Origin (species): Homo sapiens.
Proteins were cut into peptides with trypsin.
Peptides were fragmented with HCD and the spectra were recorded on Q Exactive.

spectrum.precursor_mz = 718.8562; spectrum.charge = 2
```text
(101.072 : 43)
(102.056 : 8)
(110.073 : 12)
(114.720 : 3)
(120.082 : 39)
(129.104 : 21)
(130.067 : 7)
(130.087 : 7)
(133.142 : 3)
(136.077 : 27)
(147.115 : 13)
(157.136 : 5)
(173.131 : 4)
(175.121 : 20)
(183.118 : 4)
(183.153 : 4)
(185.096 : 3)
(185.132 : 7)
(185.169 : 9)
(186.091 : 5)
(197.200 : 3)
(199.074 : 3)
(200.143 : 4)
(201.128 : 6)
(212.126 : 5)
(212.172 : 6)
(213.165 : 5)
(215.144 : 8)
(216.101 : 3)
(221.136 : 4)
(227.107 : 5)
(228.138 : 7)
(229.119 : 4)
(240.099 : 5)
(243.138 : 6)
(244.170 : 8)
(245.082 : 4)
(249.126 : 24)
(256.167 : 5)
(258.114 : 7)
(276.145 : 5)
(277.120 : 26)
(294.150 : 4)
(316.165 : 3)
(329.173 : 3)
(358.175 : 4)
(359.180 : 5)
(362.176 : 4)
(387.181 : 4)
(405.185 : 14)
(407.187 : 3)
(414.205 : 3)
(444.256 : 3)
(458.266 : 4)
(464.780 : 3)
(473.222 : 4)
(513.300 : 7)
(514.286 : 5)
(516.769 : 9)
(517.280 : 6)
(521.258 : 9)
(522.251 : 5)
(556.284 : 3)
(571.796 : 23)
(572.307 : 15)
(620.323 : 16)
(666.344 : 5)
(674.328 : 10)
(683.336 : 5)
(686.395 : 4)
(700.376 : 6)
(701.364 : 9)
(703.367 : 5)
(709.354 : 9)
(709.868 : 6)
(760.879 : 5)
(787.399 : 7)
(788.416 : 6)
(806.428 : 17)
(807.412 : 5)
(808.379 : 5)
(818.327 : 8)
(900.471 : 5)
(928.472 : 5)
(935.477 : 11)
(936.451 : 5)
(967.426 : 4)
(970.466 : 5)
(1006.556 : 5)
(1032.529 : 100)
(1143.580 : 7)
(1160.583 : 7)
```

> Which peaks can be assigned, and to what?
175.121: y1 +R; 521.258: y4 +NTM; 620.323: y5 +V; 806.428: y7 +SV; 935.477: y8 +E; 1032.529: y9 +P; 516.769: y9²⁺; 1160.583: y10 +Q; 277.120: b2 +FE; 405.185: b3 +Q; 788.416: y7-H2O; 1143.580: y10-NH3; 571.796: y10-H2O²⁺; 249.126: a2; 101.072: imm(Q); 102.056: imm(E); 120.082: imm(F)

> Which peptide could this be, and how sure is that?
1) FEQPESVVNTMR [99%]

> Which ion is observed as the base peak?
m/z 1032.529 is assigned as y9, that is, the last 9 residues (PESVVNTMR), charge 1+.

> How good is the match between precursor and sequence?
Error in ppm: +14.8 (calculated m/z 718.8456).